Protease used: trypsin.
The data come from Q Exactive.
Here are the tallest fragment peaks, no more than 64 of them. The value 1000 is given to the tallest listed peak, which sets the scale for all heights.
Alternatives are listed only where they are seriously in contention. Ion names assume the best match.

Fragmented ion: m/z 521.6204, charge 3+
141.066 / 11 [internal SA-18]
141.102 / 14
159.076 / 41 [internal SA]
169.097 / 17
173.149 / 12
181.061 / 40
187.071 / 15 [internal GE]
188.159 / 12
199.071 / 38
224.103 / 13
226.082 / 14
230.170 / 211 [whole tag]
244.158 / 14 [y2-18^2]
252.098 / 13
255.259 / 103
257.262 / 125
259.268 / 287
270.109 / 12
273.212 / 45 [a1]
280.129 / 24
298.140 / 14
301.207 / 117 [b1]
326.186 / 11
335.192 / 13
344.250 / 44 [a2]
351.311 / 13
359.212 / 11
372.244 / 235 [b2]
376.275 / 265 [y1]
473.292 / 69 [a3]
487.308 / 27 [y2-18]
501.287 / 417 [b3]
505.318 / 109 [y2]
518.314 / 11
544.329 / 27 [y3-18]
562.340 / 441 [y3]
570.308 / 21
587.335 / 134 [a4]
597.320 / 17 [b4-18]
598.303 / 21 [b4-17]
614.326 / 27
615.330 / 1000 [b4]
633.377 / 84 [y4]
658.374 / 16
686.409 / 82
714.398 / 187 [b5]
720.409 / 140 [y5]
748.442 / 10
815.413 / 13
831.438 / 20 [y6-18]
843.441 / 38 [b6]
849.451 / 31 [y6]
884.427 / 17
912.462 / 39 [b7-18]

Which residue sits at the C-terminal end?
K, that is, lysine.

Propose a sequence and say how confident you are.
(+229.16)-AAENVESAGEK(+229.16) - 0.99

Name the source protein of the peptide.
Uncharacterized protein (KIW84_015425, A0A9D5BQR4, Pisum sativum), residues 141 to 151; it is shared, with other genes numbering 1.

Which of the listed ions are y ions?
y1, y2, y3, y4, y5 and y6.

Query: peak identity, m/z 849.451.
The ion at m/z 849.451 is y6, corresponding to the last 6 residues (ESAGEK), charge 1+.